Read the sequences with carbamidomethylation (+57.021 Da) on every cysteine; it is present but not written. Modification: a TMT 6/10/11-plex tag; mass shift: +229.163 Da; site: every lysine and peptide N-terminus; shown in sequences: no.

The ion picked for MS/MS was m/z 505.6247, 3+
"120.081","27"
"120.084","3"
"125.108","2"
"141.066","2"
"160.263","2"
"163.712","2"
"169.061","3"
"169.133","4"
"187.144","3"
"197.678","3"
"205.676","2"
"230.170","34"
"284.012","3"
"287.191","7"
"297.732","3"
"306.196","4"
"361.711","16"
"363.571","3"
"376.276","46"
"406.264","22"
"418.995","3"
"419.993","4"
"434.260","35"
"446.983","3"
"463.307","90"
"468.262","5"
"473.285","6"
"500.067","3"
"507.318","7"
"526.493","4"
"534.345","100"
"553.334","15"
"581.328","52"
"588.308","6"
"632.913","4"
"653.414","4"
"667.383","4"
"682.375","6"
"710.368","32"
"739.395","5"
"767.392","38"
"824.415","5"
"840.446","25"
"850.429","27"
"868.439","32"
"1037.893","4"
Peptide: GFFEGTIASK (prob. 0.99)
Monoisotopic mass: 1513.8546 Da
Explained intensity: 83%
Backbone bonds with an ion: 9 of 9
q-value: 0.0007
Species: Homo sapiens
Observed mass: 1513.852 Da
Residues the ladder does not order: none
Labelled peaks: 376.276: y1; 463.307: y2; 534.345: y3; 287.191: b1; 434.260: b2; 581.328: b3; 710.368: b4; 767.392: b5; 868.439: b6; 850.429: b6-H2O; 406.264: a2; 553.334: a3; 682.375: a4; 739.395: a5; 840.446: a6; 120.081: imm. F; 230.170: whole tag

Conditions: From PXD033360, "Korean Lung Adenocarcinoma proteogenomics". The sample comes from Homo sapiens. Conditions of this sample: material: lung tissue; clinical group: never-smoker lung adenocarcinoma without EGFR or ALK alteration; extract: tryptic peptides, high-pH reversed-phase fraction, global proteome; fraction: 12. The peptides come from proteins digested with trypsin. The peptide ions were fragmented by HCD; the mass spectrometer was Q Exactive.